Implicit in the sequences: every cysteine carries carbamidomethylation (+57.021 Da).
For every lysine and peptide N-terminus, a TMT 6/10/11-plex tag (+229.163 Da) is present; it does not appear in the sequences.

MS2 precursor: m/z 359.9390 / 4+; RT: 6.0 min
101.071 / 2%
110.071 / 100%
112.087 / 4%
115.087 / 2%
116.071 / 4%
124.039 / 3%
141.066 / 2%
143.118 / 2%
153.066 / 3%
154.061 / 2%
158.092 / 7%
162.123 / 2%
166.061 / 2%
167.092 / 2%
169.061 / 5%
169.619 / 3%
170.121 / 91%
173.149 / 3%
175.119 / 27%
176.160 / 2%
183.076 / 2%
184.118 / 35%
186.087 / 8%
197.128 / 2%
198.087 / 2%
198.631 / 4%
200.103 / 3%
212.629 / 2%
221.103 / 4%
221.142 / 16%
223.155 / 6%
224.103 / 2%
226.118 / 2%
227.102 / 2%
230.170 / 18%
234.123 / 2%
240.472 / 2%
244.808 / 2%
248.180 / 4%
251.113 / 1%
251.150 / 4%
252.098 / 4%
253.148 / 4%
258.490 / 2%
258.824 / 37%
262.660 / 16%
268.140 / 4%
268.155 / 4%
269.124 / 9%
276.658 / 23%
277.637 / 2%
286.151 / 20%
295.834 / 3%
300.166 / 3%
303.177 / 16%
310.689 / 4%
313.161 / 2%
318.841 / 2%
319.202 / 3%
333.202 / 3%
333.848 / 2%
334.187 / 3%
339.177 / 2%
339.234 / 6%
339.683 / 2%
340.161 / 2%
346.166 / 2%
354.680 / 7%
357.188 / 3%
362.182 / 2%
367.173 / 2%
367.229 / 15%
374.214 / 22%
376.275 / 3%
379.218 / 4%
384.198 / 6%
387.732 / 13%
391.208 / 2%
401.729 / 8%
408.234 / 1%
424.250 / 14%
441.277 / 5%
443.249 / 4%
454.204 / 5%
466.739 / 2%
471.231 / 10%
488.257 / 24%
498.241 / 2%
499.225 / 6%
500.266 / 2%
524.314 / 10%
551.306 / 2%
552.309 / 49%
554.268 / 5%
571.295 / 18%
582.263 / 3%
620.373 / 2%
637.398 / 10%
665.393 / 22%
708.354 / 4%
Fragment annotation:
101.071  Q immonium
110.071  H immonium
112.087  R-NH3 immonium
158.092  y1-NH3
175.119  y1
184.118  b1 2+
186.087  GQ internal
200.103  AQ internal
212.629  b2 2+
223.155  LH-CO internal
230.170  tag ion
251.150  LH internal
268.155  b5 3+
276.658  b3 2+
286.151  y2-NH3
303.177  y2
333.202  b4 2+
339.234  a1
357.188  y3-NH3
367.229  b1
374.214  y3
401.729  b5 2+
424.250  b2
466.739  b6-NH3 2+
471.231  y4-NH3
488.257  y4
524.314  a3
552.309  b3
571.295  y5-CH4SO
637.398  a4
665.393  b4
708.354  y6-CH4SO
Best hit: HGQLHM[Oxidation]NAQR (99%)
Elemental formula: C56[13C]4H98N21[15N]O17S
Calculated mass: 1435.7306 Da
Matched intensity: 58%
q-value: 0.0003
Protein match: UTP--glucose-1-phosphate uridylyltransferase (CTHT_0053750, G0SBJ0)
Neutral mass: 1435.727 Da

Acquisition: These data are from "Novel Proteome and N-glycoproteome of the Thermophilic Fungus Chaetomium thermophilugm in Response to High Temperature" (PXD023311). The material is from Thermochaetoides thermophila. Sample conditions: strain: CGMCC 3.17990; material: mycelium; medium: CCM medium; time: 3 days growth; temperature: 30, 50 and 55 °C mixed in one TMT set; fraction: 1. Digestion enzyme: trypsin. Spectra were recorded on Q Exactive Plus using HCD fragmentation.